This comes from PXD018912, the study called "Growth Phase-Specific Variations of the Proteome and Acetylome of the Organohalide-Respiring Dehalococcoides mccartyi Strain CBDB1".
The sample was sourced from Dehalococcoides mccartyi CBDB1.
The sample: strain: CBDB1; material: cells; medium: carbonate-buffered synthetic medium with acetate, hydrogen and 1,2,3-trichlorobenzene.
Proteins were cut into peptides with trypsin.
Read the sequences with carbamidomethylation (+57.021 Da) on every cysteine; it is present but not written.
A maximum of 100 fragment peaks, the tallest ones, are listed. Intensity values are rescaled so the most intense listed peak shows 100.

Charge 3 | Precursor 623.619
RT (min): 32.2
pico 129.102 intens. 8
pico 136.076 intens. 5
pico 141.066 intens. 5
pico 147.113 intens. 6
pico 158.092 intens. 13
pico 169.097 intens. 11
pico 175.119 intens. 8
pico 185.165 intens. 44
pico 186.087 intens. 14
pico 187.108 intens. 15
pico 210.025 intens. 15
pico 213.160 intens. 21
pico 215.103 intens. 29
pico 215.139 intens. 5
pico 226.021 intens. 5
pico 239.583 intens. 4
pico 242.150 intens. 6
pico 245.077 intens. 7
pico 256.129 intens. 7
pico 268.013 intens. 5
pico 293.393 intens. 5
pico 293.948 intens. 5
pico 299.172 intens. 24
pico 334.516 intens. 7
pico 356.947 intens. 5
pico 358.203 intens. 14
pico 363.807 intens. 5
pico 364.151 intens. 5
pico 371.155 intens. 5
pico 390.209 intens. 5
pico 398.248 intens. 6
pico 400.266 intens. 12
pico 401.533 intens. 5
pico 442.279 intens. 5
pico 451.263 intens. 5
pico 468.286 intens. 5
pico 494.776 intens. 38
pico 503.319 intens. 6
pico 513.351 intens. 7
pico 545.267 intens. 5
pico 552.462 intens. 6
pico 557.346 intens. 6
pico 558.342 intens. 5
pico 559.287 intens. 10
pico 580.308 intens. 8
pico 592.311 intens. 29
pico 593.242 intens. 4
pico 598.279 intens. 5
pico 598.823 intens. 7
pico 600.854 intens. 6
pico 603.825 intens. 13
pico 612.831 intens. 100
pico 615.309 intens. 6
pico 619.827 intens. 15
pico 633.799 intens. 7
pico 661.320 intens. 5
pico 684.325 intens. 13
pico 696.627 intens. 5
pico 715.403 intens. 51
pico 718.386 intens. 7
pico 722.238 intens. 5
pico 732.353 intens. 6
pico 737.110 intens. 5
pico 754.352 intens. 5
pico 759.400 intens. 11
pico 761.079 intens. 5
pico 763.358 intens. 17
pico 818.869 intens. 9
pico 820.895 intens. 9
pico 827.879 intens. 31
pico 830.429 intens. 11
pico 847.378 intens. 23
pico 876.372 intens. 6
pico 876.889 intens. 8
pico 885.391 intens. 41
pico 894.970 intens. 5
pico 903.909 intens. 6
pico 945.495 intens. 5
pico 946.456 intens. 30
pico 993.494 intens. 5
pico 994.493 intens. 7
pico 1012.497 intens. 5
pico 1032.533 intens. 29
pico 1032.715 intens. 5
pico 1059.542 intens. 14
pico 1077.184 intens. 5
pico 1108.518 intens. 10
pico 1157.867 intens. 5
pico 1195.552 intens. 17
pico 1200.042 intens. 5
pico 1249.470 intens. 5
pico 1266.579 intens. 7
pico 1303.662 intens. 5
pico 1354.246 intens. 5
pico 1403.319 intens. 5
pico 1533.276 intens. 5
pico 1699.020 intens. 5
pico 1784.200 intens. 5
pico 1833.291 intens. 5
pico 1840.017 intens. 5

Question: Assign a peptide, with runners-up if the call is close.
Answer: VDEGTTASDYDPDEVKK
Probability correct: 0.99

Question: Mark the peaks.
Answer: 129.102 y1-H2O, 136.076 Imm-Y, 147.113 y1, 187.108 a2, 215.103 b2, 358.203 y6++, 503.319 y4, 598.279 y10++, 633.799 y11++, 684.325 y12++, 715.403 y6, 754.352 y14-H2O++, 763.358 y14++, 818.869 y15-H2O++, 827.879 y15++, 830.429 y7, 876.372 b9, 876.889 y16-NH3++, 885.391 y16++, 993.494 y8, 1108.518 y9, 1195.552 y10, 1266.579 y11

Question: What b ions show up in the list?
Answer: b2 and b9.

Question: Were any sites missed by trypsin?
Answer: Count: 1. Location: after K16.

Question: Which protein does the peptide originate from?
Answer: Elongation factor G (Dm11a5_1039, A0A142VCB0), residues 42 to 58 (not unique: other genes encoding it, 1).